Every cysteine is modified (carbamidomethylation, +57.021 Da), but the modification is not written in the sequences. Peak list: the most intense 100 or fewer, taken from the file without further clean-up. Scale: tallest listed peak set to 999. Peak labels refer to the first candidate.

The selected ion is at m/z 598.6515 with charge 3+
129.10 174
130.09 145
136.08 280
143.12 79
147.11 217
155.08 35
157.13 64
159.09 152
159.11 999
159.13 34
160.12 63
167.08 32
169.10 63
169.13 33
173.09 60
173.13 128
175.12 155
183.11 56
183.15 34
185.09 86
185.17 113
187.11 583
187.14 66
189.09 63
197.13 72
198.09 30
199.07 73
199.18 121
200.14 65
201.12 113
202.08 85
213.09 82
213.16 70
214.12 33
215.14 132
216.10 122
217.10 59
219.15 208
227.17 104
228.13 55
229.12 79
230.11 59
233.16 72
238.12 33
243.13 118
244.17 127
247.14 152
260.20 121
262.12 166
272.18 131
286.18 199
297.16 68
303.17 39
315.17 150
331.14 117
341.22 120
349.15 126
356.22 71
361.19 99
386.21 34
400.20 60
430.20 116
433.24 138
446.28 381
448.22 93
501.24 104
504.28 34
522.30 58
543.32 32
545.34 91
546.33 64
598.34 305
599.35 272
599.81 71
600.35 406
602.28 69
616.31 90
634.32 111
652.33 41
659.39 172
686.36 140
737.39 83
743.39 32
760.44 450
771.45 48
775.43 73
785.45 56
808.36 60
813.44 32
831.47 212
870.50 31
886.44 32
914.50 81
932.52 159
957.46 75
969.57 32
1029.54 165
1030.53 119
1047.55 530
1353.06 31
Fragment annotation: [(147.11, "y1 +K"), (260.20, "y2 +I"), (446.28, "y3 +W"), (545.34, "y4 +V"), (659.39, "y5 +N"), (760.44, "y6 +T"), (831.47, "y7 +A"), (932.52, "y8 +T"), (1047.55, "y9 +D"), (187.11, "b2 +SV"), (286.18, "b3 +V"), (433.24, "b4 +F"), (634.32, "b6 +NS"), (129.10, "y1-H2O"), (130.09, "y1-NH3"), (1029.54, "y9-H2O"), (169.10, "b2-H2O"), (616.31, "b6-H2O"), (159.11, "a2"), (155.08, "int. TA-H2O"), (173.09, "int. TA"), (173.13, "int. SI-CO"), (183.11, "int. SI-H2O"), (198.09, "int. TN-H2O"), (201.12, "int. SI"), (202.08, "int. NS"), (214.12, "int. NV"), (216.10, "int. TN"), (219.15, "int. VF-CO"), (229.12, "int. ID"), (247.14, "int. VF"), (262.12, "int. FN"), (297.16, "int. NSI-H2O"), (315.17, "int. NSI"), (331.14, "int. FNS-H2O"), (349.15, "int. FNS"), (361.19, "int. VFN"), (386.21, "int. ATNV"), (400.20, "int. NVW"), (448.22, "int. VFNS"), (501.24, "int. TNVW"), (159.09, "immonium W"), (160.12, "a2+i")]
Candidate sequences: {"SVVFNSIDTATNVWIK": "99%"}
Monoisotopic mass: 1792.9359 Da
Share of listed intensity explained: 59%
Backbone bonds with an ion: 13 of 15
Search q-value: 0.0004
From protein: Phosphatidylserine decarboxylase proenzyme 2 (PSD2, A0A8S9A5E1)
Residues: 827-842
Neutral mass: 1792.933 Da

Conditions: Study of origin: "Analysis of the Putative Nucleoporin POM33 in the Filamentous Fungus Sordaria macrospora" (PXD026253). Material from Sordaria macrospora was analysed. Recorded for this sample: material: mycelium; medium: biomalt maize medium (BMM), liquid; time: 3 days growth; extract: anti-TagRFP-T pulldown, in-gel tryptic digest. Proteins were subjected to digestion with trypsin. The instrument in this experiment was Q Exactive HF. Charge deconvolution was applied to those fragments whose charge was readable.